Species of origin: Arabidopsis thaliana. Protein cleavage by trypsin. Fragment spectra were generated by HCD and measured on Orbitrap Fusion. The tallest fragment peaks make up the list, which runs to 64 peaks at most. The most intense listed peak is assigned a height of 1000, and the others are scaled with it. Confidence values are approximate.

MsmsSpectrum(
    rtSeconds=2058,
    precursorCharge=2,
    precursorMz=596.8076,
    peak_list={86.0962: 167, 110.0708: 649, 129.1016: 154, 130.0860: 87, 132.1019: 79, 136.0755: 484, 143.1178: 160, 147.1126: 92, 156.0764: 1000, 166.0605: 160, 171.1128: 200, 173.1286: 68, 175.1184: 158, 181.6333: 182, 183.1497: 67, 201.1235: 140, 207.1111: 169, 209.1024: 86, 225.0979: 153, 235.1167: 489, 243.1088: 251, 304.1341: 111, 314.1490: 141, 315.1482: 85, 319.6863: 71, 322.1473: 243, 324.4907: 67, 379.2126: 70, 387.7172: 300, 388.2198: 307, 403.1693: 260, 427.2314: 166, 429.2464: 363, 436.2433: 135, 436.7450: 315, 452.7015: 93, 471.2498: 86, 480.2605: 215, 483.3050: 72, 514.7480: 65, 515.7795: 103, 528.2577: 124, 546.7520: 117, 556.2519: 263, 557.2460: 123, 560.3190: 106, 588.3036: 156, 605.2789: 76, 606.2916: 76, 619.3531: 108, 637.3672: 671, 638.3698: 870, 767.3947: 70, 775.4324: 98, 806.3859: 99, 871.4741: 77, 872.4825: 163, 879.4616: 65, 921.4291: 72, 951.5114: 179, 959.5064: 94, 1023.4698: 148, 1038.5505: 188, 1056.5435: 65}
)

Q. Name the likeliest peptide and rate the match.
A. YASPHPILASH
Certainty: very high

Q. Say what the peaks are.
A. 86.0962 is imm(L/I), 110.0708 is imm(H), 136.0755 is imm(Y), 156.0764 is y1, 207.1111 is a2, 225.0979 is y2-H2O, 243.1088 is y2, 304.1341 is b3-H2O, 314.1490 is y3, 387.7172 is y7²⁺, 427.2314 is y4, 436.2433 is y8²⁺, 528.2577 is a5, 556.2519 is b5, 588.3036 is p-NH3²⁺, 619.3531 is y6-H2O, 637.3672 is y6, 871.4741 is y8, 879.4616 is b8

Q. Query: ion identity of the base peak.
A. At m/z 156.0764: y1, corresponding to the last residue (H), charge 1+.